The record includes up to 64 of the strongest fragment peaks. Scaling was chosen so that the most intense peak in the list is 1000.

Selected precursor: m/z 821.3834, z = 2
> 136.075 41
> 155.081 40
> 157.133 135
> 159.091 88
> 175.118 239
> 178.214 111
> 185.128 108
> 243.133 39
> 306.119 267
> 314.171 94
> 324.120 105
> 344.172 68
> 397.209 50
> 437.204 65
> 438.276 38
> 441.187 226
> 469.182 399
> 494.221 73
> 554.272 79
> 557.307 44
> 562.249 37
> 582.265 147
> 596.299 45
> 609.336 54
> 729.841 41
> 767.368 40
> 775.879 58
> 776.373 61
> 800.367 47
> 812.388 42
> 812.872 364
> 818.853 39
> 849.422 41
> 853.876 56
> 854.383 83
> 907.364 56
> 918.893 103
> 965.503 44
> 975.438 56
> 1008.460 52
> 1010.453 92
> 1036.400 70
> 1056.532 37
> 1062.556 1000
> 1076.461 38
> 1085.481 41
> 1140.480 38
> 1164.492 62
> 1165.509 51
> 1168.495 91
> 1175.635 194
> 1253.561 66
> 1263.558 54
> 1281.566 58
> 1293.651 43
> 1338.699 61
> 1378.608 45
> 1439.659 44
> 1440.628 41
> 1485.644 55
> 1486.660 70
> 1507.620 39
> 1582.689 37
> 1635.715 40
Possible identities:
1. RGETLC(cam)SGFC(cam)LWR (99%)
PTMs: carbamidomethylation on C6 and carbamidomethylation on C10; Formula: C70H108N22O20S2; Calculated monoisotopic mass: 1640.7552 Da; Error: -1.8 ppm; Intensity explained: 21%; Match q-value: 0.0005; Protein: Acyl-coenzyme A thioesterase 11 (ACOT11, Q8WXI4); Residues: 524-536
Peak annotations: 175.118 -> y1 +R, 1085.481 -> y8, 1485.644 -> y12, 557.307 -> b5, 1008.460 -> b9, 1168.495 -> b10 +C(cam), 1281.566 -> b11 +L, 344.172 -> y2-NH3, 1263.558 -> b11-H2O, 812.388 -> prec-H2O++, 812.872 -> prec-NH3++, 159.091 -> imm. W, 1486.660 -> y12 M+1

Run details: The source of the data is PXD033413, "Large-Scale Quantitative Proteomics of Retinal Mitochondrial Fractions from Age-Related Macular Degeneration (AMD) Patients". The analysed material came from Homo sapiens. Sample details: material: retinal pigment epithelium, organelle-enriched fraction; clinical group: early AMD (Minnesota Grading System stage 2). Enzymatic digestion was performed using trypsin. Which instrument? Orbitrap Fusion Lumos.